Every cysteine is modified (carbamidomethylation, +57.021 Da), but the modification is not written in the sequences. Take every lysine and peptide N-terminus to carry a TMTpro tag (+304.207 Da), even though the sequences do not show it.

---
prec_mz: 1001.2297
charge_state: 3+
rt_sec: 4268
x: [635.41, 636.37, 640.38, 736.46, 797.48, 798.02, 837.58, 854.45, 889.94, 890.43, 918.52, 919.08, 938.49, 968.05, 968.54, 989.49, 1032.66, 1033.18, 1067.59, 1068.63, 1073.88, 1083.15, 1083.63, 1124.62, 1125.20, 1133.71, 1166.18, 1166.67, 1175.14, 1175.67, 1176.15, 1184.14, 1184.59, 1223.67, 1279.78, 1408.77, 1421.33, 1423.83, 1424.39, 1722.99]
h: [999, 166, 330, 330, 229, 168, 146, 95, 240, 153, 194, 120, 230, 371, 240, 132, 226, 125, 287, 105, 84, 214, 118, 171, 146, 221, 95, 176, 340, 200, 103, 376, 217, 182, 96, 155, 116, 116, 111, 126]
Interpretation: VAWKADGSAVNAGVETTTPSK
Posterior probability: 99%
Mass error: -1.0 ppm
Share of listed intensity explained: 74%
Observed mass: 3000.667 Da
What each peak is:
635.41,y3
736.46,y4
837.58,y5
938.49,y6
1067.59,y7
1166.67,y8
1223.67,y9
1408.77,y11
1722.99,y15
1279.78,b6
640.38,b6 2+
1423.83,b8
797.48,b10 2+
854.45,b11 2+
889.94,b12 2+
918.52,b13 2+
968.05,b14 2+
1032.66,b15 2+
1083.15,b16 2+
1133.71,b17 2+
1184.14,b18 2+
1124.62,b17-H2O 2+
1175.14,b18-H2O 2+
636.37,y3 isotope
1068.63,y7 isotope

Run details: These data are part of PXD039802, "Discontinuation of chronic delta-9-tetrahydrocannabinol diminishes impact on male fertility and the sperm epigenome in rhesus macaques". Sampled organism(s): Macaca mulatta. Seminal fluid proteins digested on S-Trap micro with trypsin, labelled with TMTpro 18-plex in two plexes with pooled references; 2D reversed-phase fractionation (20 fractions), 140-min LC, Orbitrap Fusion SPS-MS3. Conditions of this sample: run type: fraction series; material: seminal fluid; mixed conditions: pre-THC, moderate THC, heavy THC and post-discontinuation samples plus pooled reference. The proteins underwent trypsin digestion. The instrument was Orbitrap Fusion. Fragments were measured at unit resolution, so match them within 0.5 m/z.